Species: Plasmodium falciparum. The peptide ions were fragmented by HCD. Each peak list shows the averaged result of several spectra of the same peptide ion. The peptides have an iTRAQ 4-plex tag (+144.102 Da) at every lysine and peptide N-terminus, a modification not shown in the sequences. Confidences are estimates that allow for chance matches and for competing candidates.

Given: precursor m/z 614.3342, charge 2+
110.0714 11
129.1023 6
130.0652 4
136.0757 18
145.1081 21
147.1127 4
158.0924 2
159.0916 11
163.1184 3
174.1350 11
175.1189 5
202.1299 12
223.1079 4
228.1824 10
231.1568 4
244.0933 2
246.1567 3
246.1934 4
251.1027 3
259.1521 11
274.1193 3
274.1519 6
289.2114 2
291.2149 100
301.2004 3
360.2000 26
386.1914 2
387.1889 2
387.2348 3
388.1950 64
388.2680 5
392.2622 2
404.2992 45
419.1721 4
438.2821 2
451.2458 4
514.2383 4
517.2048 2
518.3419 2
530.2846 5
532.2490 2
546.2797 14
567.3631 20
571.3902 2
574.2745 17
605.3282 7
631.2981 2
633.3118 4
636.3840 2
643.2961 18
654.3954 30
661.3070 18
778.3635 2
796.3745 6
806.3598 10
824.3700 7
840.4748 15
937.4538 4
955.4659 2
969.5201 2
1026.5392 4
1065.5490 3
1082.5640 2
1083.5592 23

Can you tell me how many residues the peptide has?
Residues: 8.

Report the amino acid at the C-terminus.
Residue: lysine (K).

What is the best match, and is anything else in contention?
GGEWSYLK
Chance of being right: 99%

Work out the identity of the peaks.
mz,ion
136.0757,imm. Y
145.1081,intact tag
159.0916,imm. W
174.1350,a1
202.1299,b1
223.1079,int. SY-CO
231.1568,a2
251.1027,int. SY
259.1521,b2
274.1193,int. WS
291.2149,y1
360.2000,a3
388.1950,b3
404.2992,y2
546.2797,a4
567.3631,y3
574.2745,b4
605.3282,parent-H2O(2+)
633.3118,a5
636.3840,y4-H2O
643.2961,b5-H2O
654.3954,y4
661.3070,b5
796.3745,a6
806.3598,b6-H2O
824.3700,b6
840.4748,y5
937.4538,b7
969.5201,y6
1026.5392,y7

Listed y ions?
y1, y2, y3, y4, y5, y6 and y7.